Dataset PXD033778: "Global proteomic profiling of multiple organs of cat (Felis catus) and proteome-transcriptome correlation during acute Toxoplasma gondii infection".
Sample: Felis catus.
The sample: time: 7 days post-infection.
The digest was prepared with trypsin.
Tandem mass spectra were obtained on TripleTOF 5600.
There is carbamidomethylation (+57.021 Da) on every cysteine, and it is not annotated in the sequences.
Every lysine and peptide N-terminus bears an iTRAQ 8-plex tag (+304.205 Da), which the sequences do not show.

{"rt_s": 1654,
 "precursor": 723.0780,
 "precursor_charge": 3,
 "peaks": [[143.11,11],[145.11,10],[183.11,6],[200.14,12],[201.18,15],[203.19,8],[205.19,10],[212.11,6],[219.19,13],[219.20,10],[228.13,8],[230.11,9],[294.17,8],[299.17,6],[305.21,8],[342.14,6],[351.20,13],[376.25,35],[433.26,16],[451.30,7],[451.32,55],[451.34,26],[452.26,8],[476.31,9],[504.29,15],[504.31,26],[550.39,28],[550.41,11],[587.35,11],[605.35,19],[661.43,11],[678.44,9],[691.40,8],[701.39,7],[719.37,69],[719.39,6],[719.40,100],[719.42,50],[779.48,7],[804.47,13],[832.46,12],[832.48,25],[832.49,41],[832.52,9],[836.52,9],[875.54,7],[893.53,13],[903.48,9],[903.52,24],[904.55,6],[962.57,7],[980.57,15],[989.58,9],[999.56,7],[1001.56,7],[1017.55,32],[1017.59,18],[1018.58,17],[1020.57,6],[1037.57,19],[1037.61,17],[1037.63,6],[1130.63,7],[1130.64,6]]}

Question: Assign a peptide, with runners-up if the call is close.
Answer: AGATNLANIGSGGTQVK (almost certain)

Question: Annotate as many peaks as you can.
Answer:
200.14  int. NL-CO
228.13  int. NL
230.11  int. TQ
299.17  int. NLA
305.21  cleaved tag
376.25  b1
433.26  b2
451.32  y1
476.31  a3
504.31  b3
550.39  y2
587.35  b4-H2O
605.35  b4
661.43  y3-NH3
678.44  y3
691.40  a5
701.39  b5-H2O
719.40  b5
832.46  y14^2
832.48  b6
836.52  y5
875.54  y6-H2O
893.53  y6
903.52  b7
962.57  y7-H2O
980.57  y7
999.56  b8-H2O
1017.55  b8
1020.57  y8-NH3
1037.57  y8
1130.64  b9

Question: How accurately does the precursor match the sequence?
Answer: Since the calculated m/z is 723.0812, the error works out to -4.4 ppm.

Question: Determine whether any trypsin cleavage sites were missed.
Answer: There are none.